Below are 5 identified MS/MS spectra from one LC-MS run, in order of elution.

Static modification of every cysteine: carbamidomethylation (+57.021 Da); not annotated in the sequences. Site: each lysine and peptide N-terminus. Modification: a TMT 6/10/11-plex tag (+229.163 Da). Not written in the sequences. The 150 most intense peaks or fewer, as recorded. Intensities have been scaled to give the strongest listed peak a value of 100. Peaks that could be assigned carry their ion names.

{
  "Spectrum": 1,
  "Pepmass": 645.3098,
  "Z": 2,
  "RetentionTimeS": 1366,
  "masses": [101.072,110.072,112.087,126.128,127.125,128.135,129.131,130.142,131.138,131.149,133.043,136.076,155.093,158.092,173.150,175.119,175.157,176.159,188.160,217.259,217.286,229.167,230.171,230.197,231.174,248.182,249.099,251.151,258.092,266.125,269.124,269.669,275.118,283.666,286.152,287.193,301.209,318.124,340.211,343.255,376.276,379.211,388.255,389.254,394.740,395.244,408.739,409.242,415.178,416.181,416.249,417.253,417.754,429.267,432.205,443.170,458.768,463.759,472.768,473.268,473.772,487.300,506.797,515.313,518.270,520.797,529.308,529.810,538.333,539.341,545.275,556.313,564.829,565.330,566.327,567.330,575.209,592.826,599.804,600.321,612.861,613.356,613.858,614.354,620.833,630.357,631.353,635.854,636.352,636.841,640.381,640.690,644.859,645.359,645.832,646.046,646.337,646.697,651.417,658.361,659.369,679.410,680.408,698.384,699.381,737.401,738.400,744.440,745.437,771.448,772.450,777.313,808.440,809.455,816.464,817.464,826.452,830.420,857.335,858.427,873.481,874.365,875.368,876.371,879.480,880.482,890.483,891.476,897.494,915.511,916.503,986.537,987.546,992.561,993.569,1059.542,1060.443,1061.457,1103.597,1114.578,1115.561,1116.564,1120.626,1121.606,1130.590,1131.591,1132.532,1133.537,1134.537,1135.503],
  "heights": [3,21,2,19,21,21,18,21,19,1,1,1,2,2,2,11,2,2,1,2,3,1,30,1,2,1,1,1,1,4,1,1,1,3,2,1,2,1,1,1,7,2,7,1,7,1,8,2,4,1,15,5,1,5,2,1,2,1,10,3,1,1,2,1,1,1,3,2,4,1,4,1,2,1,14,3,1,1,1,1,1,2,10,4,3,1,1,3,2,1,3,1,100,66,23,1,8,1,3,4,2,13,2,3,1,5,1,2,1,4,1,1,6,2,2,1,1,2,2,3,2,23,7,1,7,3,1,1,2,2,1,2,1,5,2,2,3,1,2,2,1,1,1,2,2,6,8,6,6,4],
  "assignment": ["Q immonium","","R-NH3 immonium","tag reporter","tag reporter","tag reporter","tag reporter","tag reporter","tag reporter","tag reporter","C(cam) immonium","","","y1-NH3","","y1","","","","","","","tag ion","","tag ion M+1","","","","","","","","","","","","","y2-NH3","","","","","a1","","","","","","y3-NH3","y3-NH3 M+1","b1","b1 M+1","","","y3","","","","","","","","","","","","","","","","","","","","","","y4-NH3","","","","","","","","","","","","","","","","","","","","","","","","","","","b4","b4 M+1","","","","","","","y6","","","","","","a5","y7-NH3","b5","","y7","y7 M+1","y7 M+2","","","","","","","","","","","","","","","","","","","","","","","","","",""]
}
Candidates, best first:
- WPGQCPCR (firm)
Modified residues: only the fixed ones; Protein: Basement membrane-specific heparan sulfate proteoglycan core protein (Lama1, D4A409)
Likely also present: GEEILSGAQR [z=2] - 518.27 -> y5, 545.28 -> b3, 631.35 -> y6, 658.36 -> b4, 744.44 -> y7, 771.45 -> b5, 873.48 -> y8, 986.54 -> b8

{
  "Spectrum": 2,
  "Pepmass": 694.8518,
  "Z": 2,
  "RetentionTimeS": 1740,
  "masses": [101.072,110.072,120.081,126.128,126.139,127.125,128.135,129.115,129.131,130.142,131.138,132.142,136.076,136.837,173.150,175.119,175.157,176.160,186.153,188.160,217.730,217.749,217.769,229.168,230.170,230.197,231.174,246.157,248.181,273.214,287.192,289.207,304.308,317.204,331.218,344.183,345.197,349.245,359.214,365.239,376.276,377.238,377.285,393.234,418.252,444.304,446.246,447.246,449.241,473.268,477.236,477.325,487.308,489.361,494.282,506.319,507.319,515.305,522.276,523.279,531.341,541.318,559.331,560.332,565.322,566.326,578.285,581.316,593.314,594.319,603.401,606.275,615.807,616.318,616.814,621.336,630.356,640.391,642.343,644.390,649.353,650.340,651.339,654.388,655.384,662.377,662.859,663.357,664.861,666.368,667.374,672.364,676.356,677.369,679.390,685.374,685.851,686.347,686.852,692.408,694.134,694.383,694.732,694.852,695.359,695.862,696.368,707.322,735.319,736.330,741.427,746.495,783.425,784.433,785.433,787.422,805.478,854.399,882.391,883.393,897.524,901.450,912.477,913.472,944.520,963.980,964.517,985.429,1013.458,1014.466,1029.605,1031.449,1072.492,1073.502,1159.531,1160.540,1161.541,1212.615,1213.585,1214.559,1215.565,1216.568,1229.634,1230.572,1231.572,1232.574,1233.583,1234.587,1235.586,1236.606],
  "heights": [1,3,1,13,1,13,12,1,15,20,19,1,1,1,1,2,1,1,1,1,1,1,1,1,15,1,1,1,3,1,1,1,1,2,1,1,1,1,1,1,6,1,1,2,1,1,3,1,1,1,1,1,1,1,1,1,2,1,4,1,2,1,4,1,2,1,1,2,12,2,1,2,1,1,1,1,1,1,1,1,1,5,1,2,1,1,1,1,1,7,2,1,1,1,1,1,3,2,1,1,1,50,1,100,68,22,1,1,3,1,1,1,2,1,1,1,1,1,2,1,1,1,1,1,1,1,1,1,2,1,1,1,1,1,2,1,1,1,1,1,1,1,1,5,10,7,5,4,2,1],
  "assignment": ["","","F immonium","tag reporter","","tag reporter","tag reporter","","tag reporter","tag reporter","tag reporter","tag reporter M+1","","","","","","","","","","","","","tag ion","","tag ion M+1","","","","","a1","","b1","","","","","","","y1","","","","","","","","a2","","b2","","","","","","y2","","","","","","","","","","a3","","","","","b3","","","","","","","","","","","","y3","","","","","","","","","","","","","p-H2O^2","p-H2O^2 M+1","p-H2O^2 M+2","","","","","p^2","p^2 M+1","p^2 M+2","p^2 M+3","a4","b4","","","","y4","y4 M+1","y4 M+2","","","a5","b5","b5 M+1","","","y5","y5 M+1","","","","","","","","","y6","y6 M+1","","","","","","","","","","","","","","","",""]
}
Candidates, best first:
- SCEEFMK (firm)
Modified residues: only the fixed ones; Protein: Calbindin (Calb1, P07171)

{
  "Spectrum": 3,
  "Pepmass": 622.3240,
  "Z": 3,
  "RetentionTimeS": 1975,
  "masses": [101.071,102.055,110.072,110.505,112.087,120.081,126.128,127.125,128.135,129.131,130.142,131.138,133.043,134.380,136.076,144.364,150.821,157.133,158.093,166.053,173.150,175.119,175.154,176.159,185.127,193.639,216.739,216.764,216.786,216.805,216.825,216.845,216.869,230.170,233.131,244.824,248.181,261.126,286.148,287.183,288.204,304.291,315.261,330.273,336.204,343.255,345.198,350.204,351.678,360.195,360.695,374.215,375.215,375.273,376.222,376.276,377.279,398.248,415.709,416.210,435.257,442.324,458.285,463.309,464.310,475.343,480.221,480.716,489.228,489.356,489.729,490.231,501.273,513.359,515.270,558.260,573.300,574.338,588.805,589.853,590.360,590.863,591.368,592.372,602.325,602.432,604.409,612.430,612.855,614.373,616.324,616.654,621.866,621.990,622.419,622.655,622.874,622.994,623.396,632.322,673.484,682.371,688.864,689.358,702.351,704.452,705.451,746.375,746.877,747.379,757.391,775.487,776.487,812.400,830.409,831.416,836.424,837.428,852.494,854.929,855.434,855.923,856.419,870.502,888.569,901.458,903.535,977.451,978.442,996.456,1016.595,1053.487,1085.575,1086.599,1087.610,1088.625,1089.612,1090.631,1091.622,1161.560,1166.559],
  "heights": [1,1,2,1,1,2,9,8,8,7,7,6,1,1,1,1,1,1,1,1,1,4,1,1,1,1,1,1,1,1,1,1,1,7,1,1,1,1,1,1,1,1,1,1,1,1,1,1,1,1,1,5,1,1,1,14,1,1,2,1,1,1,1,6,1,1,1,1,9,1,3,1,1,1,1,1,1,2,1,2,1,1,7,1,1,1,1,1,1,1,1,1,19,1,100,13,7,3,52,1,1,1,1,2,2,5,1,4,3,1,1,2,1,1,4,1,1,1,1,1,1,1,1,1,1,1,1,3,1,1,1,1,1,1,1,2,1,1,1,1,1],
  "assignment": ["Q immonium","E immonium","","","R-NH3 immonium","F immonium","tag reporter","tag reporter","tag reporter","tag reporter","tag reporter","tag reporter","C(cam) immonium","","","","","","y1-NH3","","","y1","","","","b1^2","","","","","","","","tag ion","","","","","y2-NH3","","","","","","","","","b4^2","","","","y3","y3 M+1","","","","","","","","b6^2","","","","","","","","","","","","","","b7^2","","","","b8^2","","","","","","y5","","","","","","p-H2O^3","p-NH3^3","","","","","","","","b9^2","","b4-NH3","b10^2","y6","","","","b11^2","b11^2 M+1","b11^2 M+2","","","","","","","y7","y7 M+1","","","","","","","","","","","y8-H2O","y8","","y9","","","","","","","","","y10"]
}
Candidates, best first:
- RPSELGCFSLDAQR (firm)
Modified residues: only the fixed ones; Protein: Decapping and exoribonuclease protein (Dxo, Q6MG77)
Likely also present: EVDEQM[Oxidation]LAIQSK [z=3] - 376.28 -> y1, 458.29 -> b2, 463.31 -> y2, 591.37 -> y3, 702.35 -> b4, 704.45 -> y4, 775.49 -> y5, 830.41 -> b5, 888.57 -> y6, 977.45 -> b6, 1161.56 -> b8

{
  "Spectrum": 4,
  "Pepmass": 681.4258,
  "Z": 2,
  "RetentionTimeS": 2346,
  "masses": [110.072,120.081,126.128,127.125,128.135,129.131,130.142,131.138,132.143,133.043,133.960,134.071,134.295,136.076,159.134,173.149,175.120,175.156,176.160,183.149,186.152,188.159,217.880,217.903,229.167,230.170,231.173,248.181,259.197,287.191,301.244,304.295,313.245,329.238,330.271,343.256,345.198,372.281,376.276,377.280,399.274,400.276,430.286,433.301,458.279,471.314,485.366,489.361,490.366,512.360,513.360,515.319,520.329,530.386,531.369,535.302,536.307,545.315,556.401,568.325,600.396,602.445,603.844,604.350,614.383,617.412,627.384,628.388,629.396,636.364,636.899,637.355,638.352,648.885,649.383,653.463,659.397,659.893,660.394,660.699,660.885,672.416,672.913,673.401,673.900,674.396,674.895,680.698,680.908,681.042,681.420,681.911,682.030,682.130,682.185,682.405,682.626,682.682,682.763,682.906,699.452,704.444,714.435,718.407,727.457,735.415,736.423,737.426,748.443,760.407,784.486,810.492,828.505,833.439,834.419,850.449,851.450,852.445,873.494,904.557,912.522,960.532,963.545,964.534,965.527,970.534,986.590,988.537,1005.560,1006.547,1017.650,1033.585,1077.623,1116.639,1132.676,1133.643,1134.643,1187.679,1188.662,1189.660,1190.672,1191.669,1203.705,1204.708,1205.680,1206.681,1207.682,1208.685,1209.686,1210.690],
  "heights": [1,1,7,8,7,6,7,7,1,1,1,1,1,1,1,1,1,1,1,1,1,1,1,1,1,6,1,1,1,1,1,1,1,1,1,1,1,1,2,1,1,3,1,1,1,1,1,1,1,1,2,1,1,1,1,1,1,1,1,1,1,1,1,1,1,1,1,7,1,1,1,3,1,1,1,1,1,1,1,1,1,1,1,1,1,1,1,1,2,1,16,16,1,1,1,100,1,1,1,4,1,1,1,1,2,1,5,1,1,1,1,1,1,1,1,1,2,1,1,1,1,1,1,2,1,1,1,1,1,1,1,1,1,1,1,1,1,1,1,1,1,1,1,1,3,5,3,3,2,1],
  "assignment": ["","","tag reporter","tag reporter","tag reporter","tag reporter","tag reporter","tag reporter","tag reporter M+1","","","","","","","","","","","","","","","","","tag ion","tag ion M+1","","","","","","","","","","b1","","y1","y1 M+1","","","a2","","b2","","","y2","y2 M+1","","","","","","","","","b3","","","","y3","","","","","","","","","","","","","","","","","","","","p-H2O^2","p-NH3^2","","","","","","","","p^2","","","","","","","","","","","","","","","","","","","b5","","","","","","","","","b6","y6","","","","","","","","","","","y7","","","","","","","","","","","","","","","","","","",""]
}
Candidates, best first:
- DLSSQLLK (good)
Modified residues: only the fixed ones
Likely also present: GLLDVTCK [z=2] - 400.28 -> b2, 513.36 -> b3, 536.31 -> y2, 628.39 -> b4, 637.36 -> y3, 727.46 -> b5, 736.42 -> y4, 828.51 -> b6, 851.45 -> y5, 964.53 -> y6, 988.54 -> b7, 1077.62 -> y7

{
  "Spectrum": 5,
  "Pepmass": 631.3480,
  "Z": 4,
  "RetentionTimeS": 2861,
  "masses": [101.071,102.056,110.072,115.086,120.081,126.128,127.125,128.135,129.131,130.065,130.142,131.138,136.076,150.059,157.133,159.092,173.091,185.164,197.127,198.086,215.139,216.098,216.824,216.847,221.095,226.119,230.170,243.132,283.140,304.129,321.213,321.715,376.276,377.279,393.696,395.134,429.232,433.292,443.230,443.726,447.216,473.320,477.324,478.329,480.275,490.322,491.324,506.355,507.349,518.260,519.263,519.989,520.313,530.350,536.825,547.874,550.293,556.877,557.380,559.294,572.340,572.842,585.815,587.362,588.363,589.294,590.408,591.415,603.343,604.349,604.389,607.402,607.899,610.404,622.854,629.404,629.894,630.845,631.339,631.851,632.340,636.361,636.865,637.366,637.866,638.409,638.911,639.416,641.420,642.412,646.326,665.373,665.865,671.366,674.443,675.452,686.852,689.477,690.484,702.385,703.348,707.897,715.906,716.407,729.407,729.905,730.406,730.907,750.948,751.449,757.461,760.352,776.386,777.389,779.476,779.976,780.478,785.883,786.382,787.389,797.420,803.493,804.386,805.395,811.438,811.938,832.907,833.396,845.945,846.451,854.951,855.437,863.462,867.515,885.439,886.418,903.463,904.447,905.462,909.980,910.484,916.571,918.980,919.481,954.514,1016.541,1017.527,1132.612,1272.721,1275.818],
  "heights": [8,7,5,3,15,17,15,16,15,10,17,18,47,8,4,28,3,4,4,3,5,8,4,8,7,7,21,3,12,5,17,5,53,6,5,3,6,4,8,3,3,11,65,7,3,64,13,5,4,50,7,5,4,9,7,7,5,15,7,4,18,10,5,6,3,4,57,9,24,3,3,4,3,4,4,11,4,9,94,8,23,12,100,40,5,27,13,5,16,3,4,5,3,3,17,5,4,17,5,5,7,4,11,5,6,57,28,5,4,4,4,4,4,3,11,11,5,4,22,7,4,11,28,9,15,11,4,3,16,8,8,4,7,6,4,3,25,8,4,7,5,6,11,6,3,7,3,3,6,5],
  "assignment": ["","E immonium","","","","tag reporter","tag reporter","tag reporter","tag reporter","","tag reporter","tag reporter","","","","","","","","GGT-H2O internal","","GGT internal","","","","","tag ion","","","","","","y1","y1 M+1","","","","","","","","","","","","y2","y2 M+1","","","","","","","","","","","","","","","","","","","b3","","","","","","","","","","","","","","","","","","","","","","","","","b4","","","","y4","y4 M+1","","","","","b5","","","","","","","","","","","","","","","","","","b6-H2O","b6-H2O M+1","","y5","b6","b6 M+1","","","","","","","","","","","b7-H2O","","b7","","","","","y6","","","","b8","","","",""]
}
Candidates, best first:
- ETEGGTVLTATTSELEAINK (firm)
Modified residues: only the fixed ones

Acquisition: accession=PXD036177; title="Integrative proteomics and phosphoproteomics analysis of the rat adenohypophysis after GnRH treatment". Sample: Rattus norvegicus. Experimental condition: material: adenohypophysis; multiplexed conditions: negative control and GnRH (gonadorelin) treated. Digestion was done with trypsin. The spectra come from Q Exactive HF, and fragmentation was by HCD.